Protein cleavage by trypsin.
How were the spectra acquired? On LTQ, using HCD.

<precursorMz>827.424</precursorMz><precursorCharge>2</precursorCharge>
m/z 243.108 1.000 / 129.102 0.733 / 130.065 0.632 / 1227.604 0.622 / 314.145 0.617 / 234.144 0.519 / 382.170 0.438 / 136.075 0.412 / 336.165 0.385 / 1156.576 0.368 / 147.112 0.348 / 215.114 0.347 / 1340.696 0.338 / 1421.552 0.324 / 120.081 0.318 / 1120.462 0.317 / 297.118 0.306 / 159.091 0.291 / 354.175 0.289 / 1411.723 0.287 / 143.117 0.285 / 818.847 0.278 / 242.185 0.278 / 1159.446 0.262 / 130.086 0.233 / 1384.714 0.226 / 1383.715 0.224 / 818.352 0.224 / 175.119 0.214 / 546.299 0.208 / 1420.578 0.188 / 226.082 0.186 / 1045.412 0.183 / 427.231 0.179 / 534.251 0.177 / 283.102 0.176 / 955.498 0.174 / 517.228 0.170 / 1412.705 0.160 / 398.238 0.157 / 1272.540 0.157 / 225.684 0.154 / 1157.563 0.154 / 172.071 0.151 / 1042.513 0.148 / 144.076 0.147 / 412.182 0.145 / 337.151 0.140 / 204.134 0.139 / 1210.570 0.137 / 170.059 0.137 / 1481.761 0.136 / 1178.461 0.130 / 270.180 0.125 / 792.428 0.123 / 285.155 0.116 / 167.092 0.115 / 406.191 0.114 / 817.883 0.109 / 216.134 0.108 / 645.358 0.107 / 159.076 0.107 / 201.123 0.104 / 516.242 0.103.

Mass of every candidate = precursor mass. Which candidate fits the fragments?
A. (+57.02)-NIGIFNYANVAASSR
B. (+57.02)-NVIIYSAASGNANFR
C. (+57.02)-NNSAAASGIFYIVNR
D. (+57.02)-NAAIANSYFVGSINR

The answer is D, (+57.02)-NAAIANSYFVGSINR.

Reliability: probable, 85%
Fragment assignments:
243.108  b2
1227.604  y11
314.145  b3
136.075  imm Y
1156.576  y10
215.114  a2
1340.696  y12
120.081  imm F
297.118  b3-NH3
1411.723  y13
175.119  y1
546.299  y5
226.082  b2-NH3
427.231  b4
955.498  y8
172.071  b1
1042.513  y9
144.076  a1
1210.570  y11-NH3
792.428  y7
645.358  y6